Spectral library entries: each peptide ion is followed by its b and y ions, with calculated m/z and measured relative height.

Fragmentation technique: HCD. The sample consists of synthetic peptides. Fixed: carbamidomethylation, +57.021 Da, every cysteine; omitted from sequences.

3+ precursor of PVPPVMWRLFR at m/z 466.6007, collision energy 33
<peaks>
* 175.119/8% "y1"
* 197.128/12% "b2"
* 294.181/2% "b3"
* 454.750/2% "y6^2+"
* 504.284/5% "y7^2+"
* 552.810/57% "y8^2+"
* 601.337/100% "y9^2+"
* 650.871/5% "y10^2+"
* 1104.614/1% "y8"
</peaks>

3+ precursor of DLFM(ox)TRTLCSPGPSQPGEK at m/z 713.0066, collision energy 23
<peaks>
* 147.113/2% "y1"
* 229.118/18% "b2"
* 371.690/10% "y7^2+"
* 376.187/5% "b3"
* 430.230/20% "y4"
* 441.213/5% "b7^2+"
* 448.727/100% "y9^2+"
* 492.243/20% "y10^2+"
* 497.755/5% "b8^2+"
* 523.222/5% "b4"
* 572.259/8% "y11^2+"
* 577.770/12% "b9^2+"
* 621.286/18% "b10^2+"
* 698.323/8% "b12^2+"
* 742.373/20% "y7"
* 757.375/8% "y14^2+"
* 780.371/5% "b6"
* 799.394/22% "y8"
* 807.899/12% "y15^2+"
* 854.395/5% "b15^2+"
* 881.419/27% "b7"
* 896.447/60% "y9"
* 954.951/30% "y17^2+"
* 983.479/18% "y10"
* 994.503/12% "b8"
* 1143.510/8% "y11"
* 1154.533/10% "b9"
* 1241.565/25% "b10"
</peaks>

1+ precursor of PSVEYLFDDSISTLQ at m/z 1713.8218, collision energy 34
<peaks>
* 147.076/7% "y1"
* 185.092/22% "b2"
* 260.160/7% "y2"
* 284.160/41% "b3"
* 413.203/100% "b4"
* 576.266/96% "b5"
* 689.350/47% "b6"
* 836.419/20% "b7"
* 951.446/28% "b8"
* 1066.473/18% "b9"
* 1153.505/14% "b10"
</peaks>

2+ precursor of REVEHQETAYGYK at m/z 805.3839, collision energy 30
<peaks>
* 147.113/22% "y1"
* 310.176/21% "y2"
* 367.198/46% "y3"
* 385.219/5% "b3"
* 390.193/5% "b6^2+"
* 454.715/20% "b7^2+"
* 505.239/26% "b8^2+"
* 514.262/19% "b4"
* 530.261/43% "y4"
* 540.757/44% "b9^2+"
* 601.298/15% "y5"
* 622.289/27% "b10^2+"
* 650.799/100% "b11^2+"
* 702.346/19% "y6"
* 732.331/21% "b12^2+"
* 779.379/6% "b6"
* 831.388/7% "y7"
* 908.422/26% "b7"
* 1009.470/14% "b8"
* 1080.507/30% "b9"
* 1096.506/7% "y9"
* 1243.570/37% "b10"
* 1300.592/25% "b11"
* 1463.655/6% "b12"
</peaks>

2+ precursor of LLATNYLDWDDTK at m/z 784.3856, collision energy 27
<peaks>
* 147.113/5% "y1"
* 227.175/100% "b2"
* 248.160/19% "y2"
* 298.213/26% "b3"
* 363.187/10% "y3"
* 399.260/9% "b4"
* 513.303/5% "b5"
* 528.238/2% "y8^2+"
* 585.259/2% "y9^2+"
* 635.783/4% "y10^2+"
* 664.294/38% "y5"
* 671.302/5% "y11^2+"
* 676.366/9% "b6"
* 727.844/5% "y12^2+"
* 779.321/58% "y6"
* 789.451/2% "b7"
* 892.405/75% "y7"
* 904.477/3% "b8"
* 1055.468/47% "y8"
* 1169.511/48% "y9"
* 1270.559/59% "y10"
* 1341.596/98% "y11"
* 1454.680/7% "y12"
</peaks>

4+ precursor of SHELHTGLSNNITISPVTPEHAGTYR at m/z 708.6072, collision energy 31
<peaks>
* 175.119/3% "y1"
* 225.098/25% "b2"
* 352.677/10% "y6^2+"
* 354.141/14% "b3"
* 381.680/10% "b7^2+"
* 409.875/6% "y11^3+"
* 438.222/8% "b8^2+"
* 438.886/1% "y12^3+"
* 439.230/2% "y3"
* 465.725/25% "y8^2+"
* 467.225/7% "b4"
* 481.738/3% "b9^2+"
* 496.251/12% "y4"
* 516.249/34% "y9^2+"
* 538.760/22% "b10^2+"
* 565.783/4% "y10^2+"
* 567.289/13% "y5"
* 595.781/88% "b11^2+"
* 604.284/8% "b5"
* 614.309/70% "y11^2+"
* 652.323/23% "b12^2+"
* 657.826/63% "y12^2+"
* 702.847/12% "b13^2+"
* 704.347/15% "y6"
* 714.367/8% "y13^2+"
* 759.389/2% "b14^2+"
* 762.353/5% "b7"
* 764.891/23% "y14^2+"
* 802.905/4% "b15^2+"
* 821.433/2% "y15^2+"
* 833.390/6% "y7"
* 875.437/13% "b8"
* 930.443/100% "y8"
* 962.469/6% "b9"
* 1031.490/33% "y9"
* 1076.512/5% "b10"
* 1130.559/9% "y10"
* 1190.555/13% "b11"
* 1227.612/25% "y11"
* 1303.639/4% "b12"
* 1314.644/13% "y12"
</peaks>

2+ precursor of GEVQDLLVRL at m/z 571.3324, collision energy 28
<peaks>
* 132.102/1% "y1"
* 187.071/52% "b2"
* 286.140/24% "b3"
* 288.203/39% "y2"
* 387.271/34% "y3"
* 414.198/6% "b4"
* 428.766/14% "y7^2+"
* 478.300/20% "y8^2+"
* 500.355/46% "y4"
* 505.785/3% "b9^2+"
* 529.225/6% "b5"
* 613.440/36% "y5"
* 642.309/6% "b6"
* 728.466/100% "y6"
* 755.393/5% "b7"
* 854.462/2% "b8"
* 856.525/83% "y7"
* 955.594/22% "y8"
* 1010.563/1% "b9"
</peaks>